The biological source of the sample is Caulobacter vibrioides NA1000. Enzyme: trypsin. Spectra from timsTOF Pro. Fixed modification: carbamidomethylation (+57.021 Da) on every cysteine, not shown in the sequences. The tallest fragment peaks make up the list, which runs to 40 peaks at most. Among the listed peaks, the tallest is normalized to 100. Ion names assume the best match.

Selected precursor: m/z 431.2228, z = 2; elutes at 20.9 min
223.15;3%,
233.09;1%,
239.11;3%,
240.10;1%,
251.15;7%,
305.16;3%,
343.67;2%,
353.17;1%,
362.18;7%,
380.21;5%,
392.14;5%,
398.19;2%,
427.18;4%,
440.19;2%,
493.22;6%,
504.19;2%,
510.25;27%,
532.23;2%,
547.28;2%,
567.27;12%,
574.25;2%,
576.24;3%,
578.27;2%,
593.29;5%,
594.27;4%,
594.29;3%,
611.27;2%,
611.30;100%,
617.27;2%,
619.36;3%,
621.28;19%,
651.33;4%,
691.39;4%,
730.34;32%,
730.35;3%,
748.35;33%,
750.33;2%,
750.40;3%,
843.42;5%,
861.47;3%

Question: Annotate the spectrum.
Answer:
510.25  y4
611.30  y5
748.35  y6
251.15  b2
305.16  y2-NH3
362.18  y3-NH3
493.22  y4-NH3
593.29  y5-H2O
594.27  y5-NH3
730.34  y6-H2O
223.15  a2
233.09  int(TM)
239.11  int(HT)
427.18  int(HTMG)

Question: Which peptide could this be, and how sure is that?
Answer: IHTMGFR, 0.98

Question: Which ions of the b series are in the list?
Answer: b2.